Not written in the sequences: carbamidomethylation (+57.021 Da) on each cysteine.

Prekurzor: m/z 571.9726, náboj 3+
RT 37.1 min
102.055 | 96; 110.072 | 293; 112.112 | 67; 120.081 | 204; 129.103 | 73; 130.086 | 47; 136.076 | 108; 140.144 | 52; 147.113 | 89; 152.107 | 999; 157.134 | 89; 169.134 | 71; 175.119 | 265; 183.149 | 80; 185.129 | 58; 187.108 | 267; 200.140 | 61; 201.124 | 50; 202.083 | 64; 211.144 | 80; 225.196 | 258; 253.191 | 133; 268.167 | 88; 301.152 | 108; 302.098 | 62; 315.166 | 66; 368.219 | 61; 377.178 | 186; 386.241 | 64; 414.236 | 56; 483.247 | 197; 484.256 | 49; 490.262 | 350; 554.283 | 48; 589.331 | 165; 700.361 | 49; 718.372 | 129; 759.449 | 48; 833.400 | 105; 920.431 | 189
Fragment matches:
102.055 immonium E
175.119 y1
187.108 b2
301.152 b3
315.166 int SNI
377.178 y3
386.241 a4
414.236 b4
490.262 y4
554.283 b10-H2O(2+)
589.331 y5
700.361 y6-H2O
718.372 y6
833.400 y7
920.431 y8
Sequence: VSNILAK[Crotonyl]SDEVLSDR
Reliability: 0.99
Modified residues: crotonylation on K7
Elemental formula: C73H124N20O27
Intensity explained: 39%
Cleavages seen: 10 of 14
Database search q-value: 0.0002
Source protein: Glycine--tRNA ligase beta subunit (glyS, P67031)
Species: Escherichia coli
Neutral mass: 1712.896 Da

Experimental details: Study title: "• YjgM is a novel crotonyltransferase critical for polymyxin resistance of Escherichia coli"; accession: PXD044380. This one is from Escherichia coli. The study asks whether lysine crotonylation occurs in Escherichia coli and how the crotonyltransferase YjgM affects polymyxin resistance through crotonylation of PmrA. Crotonylated peptides were enriched from whole-cell protein digests and analysed by LC-MS/MS. Only one wild-type run is deposited here. Recorded for this sample: material: whole-cell protein; genotype: wild type; extract: crotonyl-lysine peptide enrichment. Cleavage enzyme: trypsin. Fragmentation by HCD; spectra measured on Q Exactive.